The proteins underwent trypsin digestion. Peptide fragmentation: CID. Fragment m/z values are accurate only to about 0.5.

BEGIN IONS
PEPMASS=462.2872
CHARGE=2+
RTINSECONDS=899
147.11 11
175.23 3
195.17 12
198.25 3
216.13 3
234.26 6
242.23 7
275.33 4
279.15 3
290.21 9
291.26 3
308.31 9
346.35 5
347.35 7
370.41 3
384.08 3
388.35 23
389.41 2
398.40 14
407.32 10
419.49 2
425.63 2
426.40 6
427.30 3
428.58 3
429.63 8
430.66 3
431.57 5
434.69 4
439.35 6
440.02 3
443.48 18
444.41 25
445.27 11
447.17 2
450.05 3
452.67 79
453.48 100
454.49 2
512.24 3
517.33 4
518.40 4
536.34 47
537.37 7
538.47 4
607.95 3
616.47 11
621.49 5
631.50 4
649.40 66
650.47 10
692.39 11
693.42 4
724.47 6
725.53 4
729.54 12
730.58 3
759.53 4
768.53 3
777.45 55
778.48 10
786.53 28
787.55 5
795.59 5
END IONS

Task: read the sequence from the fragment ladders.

Precursor neutral mass is 922.560 Da (m/z 462.2872, charge state 2+).

From the C-terminus, the y series, with water plus one proton (19.018) as its origin:
y1 147.11: +128.09 = K/Q
y2 275.33: +128.22 = K/Q
y3 388.35: +113.02 = L/I
y4 517.33: +128.98 = E
y5 616.47: +99.14 = V
y6 729.54: +113.07 = L/I
y7 786.53: +56.99 = G
Gap from the last y ion to MH+: 137.04 = H

b series, read from the N-terminus, starting from a proton (1.007):
b2 195.17: +194.16 = a gap that fits G + H, or P + P (order open)
b3 308.31: +113.14 = L/I
b4 407.32: +99.01 = V
b5 536.34: +129.02 = E
b6 649.40: +113.06 = L/I
b7 777.45: +128.05 = K/Q
Step from the final b ion to the whole peptide (MH+ - H2O): 128.11 = K/Q

The matching sequence is HGLVEIKK, which has a calculated mass of 922.560 Da. The steps do not tell L from I or K from Q, so the letters chosen there are not shown by the ladders.

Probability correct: 0.99
Interpreted peaks: 453.48 -> p-18^2 | 649.40 -> b6 | 777.45 -> b7 | 536.34 -> b5 | 786.53 -> y7 | 388.35 -> y3 | 195.17 -> b2 | 729.54 -> y6 | 147.11 -> y1 | 616.47 -> y5 | 407.32 -> b4 | 650.47 -> b6 iso1 | 778.48 -> b7 iso1 | 308.31 -> b3 | 290.21 -> b3-18 | 537.37 -> b5 iso1 | 787.55 -> y7 iso1 | 631.50 -> b6-18 | 275.33 -> y2 | 518.40 -> b5-18 | 759.53 -> b7-18 | 517.33 -> y4 | 370.41 -> y3-18 | 768.53 -> y7-18 | 730.58 -> y6 iso1 | 389.41 -> y3 iso1